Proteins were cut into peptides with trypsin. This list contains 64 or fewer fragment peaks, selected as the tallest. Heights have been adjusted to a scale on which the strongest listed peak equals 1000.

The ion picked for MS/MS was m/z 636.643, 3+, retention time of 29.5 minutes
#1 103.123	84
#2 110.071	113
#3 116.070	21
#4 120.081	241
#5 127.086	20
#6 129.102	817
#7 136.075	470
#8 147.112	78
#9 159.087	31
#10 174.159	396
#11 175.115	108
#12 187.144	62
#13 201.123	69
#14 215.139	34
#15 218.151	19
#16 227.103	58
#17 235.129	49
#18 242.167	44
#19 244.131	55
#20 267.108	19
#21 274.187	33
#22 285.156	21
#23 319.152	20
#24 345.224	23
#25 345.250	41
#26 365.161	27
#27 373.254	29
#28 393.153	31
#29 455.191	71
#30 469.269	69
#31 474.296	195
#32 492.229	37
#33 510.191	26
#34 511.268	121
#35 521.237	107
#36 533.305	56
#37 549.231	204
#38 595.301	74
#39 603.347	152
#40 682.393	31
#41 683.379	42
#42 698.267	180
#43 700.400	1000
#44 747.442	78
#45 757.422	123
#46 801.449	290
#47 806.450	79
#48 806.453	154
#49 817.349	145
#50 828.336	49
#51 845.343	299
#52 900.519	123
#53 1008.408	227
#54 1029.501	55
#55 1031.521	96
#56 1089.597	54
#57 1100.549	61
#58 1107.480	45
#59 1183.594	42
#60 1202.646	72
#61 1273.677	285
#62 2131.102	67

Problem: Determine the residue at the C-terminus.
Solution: Arginine, written R.

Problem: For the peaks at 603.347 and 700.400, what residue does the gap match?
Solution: The spacing of 97.053 matches proline (P), whose residue mass is 97.053.

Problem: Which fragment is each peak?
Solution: y2 +VR at 274.187, y3 +V at 373.254, y5 +ET at 603.347, y6 +P at 700.400, y7 +T at 801.449, y8 +V at 900.519, b4 at 455.191, b6 +QD at 698.267, b7 +F at 845.343, b8 +Y at 1008.408, b9 +V at 1107.480, y6-H2O at 682.393, y6-NH3 at 683.379, a7 at 817.349, VT internal at 201.123, PE internal at 227.103, HE internal at 267.108, HEQD internal at 510.191, imm(H) at 110.071, imm(F) at 120.081, imm(Y) at 136.075

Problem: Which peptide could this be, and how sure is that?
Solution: STHEQDFYVTPETVVR
Probability: 99%

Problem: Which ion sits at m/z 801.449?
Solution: Assignment for m/z 801.449: y7, i.e. the last 7 residues (TPETVVR), charge 1+.

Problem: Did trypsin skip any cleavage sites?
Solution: No site was missed.